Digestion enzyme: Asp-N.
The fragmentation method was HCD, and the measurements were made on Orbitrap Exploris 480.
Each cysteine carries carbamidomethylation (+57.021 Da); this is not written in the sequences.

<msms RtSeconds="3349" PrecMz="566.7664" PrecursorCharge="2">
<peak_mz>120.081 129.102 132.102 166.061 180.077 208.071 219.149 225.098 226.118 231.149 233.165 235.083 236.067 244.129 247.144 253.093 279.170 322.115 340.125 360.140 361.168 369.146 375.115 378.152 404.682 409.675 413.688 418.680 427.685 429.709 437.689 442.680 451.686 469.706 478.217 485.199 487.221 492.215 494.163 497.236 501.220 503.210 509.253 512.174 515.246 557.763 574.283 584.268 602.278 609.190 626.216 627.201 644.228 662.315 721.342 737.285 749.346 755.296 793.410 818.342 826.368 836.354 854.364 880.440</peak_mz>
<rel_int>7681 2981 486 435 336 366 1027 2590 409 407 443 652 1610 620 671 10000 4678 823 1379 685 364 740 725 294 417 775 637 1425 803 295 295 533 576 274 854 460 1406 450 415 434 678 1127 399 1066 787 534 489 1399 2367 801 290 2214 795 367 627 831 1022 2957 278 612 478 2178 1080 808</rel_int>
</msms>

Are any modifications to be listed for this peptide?
Nope.

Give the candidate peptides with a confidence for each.
DHSGDDKVFL
Conf.: 99%

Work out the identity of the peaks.
253.09 -> b2, 120.08 -> imm(F), 279.17 -> y2, 755.30 -> b7, 225.10 -> a2, 627.20 -> b6, 836.35 -> b8-H2O, 418.68 -> b8-H2O++, 340.13 -> b3, 854.36 -> b8, 512.17 -> b5, 219.15 -> internal VF-CO, 737.29 -> b7-H2O, 322.12 -> b3-H2O, 880.44 -> y8, 427.69 -> b8++, 609.19 -> b6-H2O, 369.15 -> b7-H2O++, 375.12 -> internal SGDD, 501.22 -> b9++, 247.14 -> internal VF, 235.08 -> b2-H2O, 244.13 -> internal DK, 557.76 -> parent-H2O++, 132.10 -> y1, 826.37 -> a8, 492.22 -> b9-H2O++, 494.16 -> b5-H2O, 509.25 -> y9++, 378.15 -> b7++, 793.41 -> y7

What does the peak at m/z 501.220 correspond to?
The signal at m/z 501.220 is annotated b9++: the first 9 residues (DHSGDDKVF), charge 2+.

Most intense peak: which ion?
Peak at m/z 253.093, assigned b2: the first 2 residues (DH), charge 1+.